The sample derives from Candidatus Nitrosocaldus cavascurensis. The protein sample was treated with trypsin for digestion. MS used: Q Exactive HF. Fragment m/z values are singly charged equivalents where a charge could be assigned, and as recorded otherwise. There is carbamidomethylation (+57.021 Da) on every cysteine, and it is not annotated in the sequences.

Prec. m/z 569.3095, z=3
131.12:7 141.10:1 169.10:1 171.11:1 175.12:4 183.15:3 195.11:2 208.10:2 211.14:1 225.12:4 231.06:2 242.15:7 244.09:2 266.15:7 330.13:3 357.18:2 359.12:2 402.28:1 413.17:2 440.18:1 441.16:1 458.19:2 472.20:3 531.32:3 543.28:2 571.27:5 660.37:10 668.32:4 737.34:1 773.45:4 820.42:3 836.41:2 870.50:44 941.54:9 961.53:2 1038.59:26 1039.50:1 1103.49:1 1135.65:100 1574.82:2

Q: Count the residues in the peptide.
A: Length: 15 residues.

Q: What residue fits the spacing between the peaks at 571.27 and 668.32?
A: The step is 97.05; proline (P) has residue mass 97.05 and matches it.

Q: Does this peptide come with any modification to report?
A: No modifications to list.

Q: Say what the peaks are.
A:
  175.12 y(1) +R
  402.28 y(3) +VK
  531.32 y(4) +E
  660.37 y(5) +E
  773.45 y(6) +I
  870.50 y(7) +P
  941.54 y(8) +A
  1038.59 y(9) +P
  1135.65 y(10) +P
  242.15 b(2) +LQ
  357.18 b(3) +D
  472.20 b(4) +D
  571.27 b(5) +V
  668.32 b(6) +P
  836.41 b(8) +PA
  1574.82 y(14)-H2O
  225.12 b(2)-NH3
  543.28 a(5)
  141.10 int(PA-CO)
  169.10 int(PA)
  183.15 int(PI-CO)
  195.11 int(PP)
  211.14 int(PI)
  231.06 int(DD)
  244.09 int(QD)
  266.15 int(PPA)
  330.13 int(DDV)
  359.12 int(QDD)
  458.19 int(QDDV)

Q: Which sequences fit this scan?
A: LQDDVPPAPIEEVKR
Probability: 99%
Runners-up: nothing close

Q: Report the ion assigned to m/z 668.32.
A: Peak at m/z 668.32, assigned b(6): the first 6 residues (LQDDVP), charge 1+.